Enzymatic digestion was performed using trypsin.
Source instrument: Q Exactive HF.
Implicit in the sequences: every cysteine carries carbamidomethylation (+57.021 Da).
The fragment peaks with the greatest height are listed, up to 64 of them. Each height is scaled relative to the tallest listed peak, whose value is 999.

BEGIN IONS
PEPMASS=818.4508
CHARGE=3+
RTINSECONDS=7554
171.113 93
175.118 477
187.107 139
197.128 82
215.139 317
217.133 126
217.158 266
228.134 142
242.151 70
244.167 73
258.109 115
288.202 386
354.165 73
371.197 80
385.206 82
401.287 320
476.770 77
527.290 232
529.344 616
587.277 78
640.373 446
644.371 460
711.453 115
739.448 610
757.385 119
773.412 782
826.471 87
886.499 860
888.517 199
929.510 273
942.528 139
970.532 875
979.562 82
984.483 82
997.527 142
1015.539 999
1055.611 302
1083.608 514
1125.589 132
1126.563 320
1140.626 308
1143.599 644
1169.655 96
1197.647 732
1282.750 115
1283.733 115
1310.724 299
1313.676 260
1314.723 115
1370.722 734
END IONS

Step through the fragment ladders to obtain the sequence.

Precursor record: m/z 818.4508 | charge 3+ | neutral mass 2452.331 Da.

From the C-terminus, the y series, with water plus one proton (19.018) as its origin:
y1 175.118: +156.100 = R
y2 288.202: +113.084 = L/I
y3 401.287: +113.085 = L/I
y4 529.344: +128.057 = Q
y5 644.371: +115.027 = D
y6 773.412: +129.041 = E
y7 886.499: +113.087 = L/I
y8 1015.539: +129.040 = E
y9 1143.599: +128.060 = Q
y? 1370.722: +227.123 = a mass that would fit A + R, or L/I + N, or Q + V
Mass difference, last y ion to MH+: 1082.62 = a gap, not read here

Beginning at a proton (1.007), read the b ions from the N-terminus:
b? 371.197: +370.190 = a gap, not read here
b? 527.290: +156.093 = a mass that would fit R, or G + V
b? 640.373: +113.083 = L/I
b? 739.448: +99.075 = V
b? 826.471: +87.023 = S
b? 970.532: +144.061 = a mass that would fit G + S
b? 1083.608: +113.076 = L/I
b? 1140.626: +57.018 = G
b? 1197.647: +57.021 = G
b? 1310.724: +113.077 = L/I

From these steps alone: [370.190 Da][156.093 Da]LVS[144.061 Da]LGGLQELEDQLLR. Leu and Ile weigh the same, so both are written L.

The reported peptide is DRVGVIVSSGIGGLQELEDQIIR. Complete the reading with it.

The gap of 370.190 is DRV, calculated 370.196.
The gap of 156.093 is GV, calculated 156.090.
The gap of 144.061 is SG, calculated 144.053.
Its calculated mass is 2452.329 Da, and the precursor gives 2452.331.

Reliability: 99%
Matched peaks:
internal-GI 171.11
y1 175.12
internal-VS 187.11
internal-GIG 228.13
internal-LQ 242.15
internal-QE 258.11
y2 288.20
b3 371.20
y3 401.29
b10-H2O 2+ 476.77
b5 527.29
y4 529.34
b6 640.37
y5 644.37
a7 711.45
b7 739.45
y6 773.41
b8 826.47
y7 886.50
a10 942.53
b10 970.53
y8-H2O 997.53
y8 1015.54
a11 1055.61
b11 1083.61
y9-H2O 1125.59
y9-NH3 1126.56
b12 1140.63
y9 1143.60
y22 2+ 1169.66
b13 1197.65
a14 1282.75
b14 1310.72
y12 1370.72